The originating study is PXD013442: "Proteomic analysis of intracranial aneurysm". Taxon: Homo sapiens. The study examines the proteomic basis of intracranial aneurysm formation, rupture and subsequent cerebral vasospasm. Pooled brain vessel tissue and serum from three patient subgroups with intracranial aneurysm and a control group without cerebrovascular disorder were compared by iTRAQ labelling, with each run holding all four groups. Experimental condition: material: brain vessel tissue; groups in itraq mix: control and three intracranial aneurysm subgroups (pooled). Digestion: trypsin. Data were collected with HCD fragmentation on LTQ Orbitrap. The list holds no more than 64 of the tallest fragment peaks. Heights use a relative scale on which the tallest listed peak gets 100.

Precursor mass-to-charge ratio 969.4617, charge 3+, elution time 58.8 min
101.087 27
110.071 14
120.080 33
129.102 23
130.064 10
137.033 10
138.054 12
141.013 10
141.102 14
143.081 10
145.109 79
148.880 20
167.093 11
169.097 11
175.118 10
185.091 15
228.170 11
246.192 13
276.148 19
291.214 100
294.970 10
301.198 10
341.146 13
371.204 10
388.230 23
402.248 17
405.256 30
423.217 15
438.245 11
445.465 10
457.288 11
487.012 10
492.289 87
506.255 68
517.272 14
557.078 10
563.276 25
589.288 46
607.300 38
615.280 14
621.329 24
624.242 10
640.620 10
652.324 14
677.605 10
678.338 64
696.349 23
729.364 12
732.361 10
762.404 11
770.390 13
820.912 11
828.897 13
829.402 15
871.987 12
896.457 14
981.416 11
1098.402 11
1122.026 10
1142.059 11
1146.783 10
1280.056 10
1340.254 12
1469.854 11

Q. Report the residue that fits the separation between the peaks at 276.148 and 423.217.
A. Observed 147.069, residue mass 147.068, matched to phenylalanine (F).

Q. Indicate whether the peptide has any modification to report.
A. Yes, it carries an iTRAQ 4-plex tag on the N-terminus, an iTRAQ 4-plex tag on K11 and an iTRAQ 4-plex tag on K21.

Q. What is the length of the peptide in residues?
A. It has 21 residues.

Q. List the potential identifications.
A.
1) [+144.1021]-MFTTAPDQVDK[+144.1021]EDEDFQESNK[+144.1021] | 99%

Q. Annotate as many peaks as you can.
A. 291.214 -> y1, 405.256 -> y2, 492.289 -> y3, 621.329 -> y4, 896.457 -> y6, 828.897 -> y11++, 276.148 -> b1, 423.217 -> b2, 696.349 -> b5, 388.230 -> y2-NH3, 732.361 -> y5-NH3, 607.300 -> b4-H2O, 678.338 -> b5-H2O, 141.102 -> internal-AP-CO, 169.097 -> internal-AP, 341.146 -> internal-PDQ, 402.248 -> internal-K[+144.1021]E, 517.272 -> internal-DK[+144.1021]E, 120.080 -> immonium F, 145.109 -> cleaved tag, 829.402 -> y11++ isotope

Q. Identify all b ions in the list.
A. b1, b2 and b5.